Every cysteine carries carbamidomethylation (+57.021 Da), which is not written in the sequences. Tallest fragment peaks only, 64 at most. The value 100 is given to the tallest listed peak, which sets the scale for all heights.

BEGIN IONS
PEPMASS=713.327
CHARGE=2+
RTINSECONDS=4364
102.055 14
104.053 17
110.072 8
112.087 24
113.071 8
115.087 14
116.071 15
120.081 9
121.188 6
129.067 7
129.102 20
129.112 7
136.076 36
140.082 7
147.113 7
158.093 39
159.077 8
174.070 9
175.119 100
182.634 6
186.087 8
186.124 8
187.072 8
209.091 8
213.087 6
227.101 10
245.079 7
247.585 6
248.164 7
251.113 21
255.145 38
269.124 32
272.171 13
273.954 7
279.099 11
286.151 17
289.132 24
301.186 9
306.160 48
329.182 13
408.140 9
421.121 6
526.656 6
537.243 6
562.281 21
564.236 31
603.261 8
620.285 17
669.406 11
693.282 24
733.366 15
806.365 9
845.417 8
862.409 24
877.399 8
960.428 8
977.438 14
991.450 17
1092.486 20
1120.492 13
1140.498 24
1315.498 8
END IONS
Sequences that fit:
* ERYDEIANEMR	99%
Mods: none; Matched intensity: 61%; Cleavages seen: 9 of 10; Order not shown by the fragments: E1-R2
Peak identities: y1 175.119, y2 306.160, y1-17 158.093, Imm-Y 136.076, b2-17 269.124, b4 564.236, y9 1140.498, Imm-R-17 112.087, y2-17 289.132, b5 693.282, y7 862.409, Imm-M 104.053, b8 991.450, b2 286.151, y5 620.285, y6 733.366, y8 977.438, a1 102.055, b9 1120.492, int(YD) 279.099, int(YDE) 408.140, b6 806.365, y5-17 603.261, b7 877.399, int(AN) 186.087, Imm-R 129.112

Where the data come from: Source organism: Chlamydomonas reinhardtii. Recorded for this sample: strain: M32; genotype: wild type; material: isolated cilia. The proteins underwent trypsin digestion. Instrument = Q Exactive HF; fragmentation = HCD.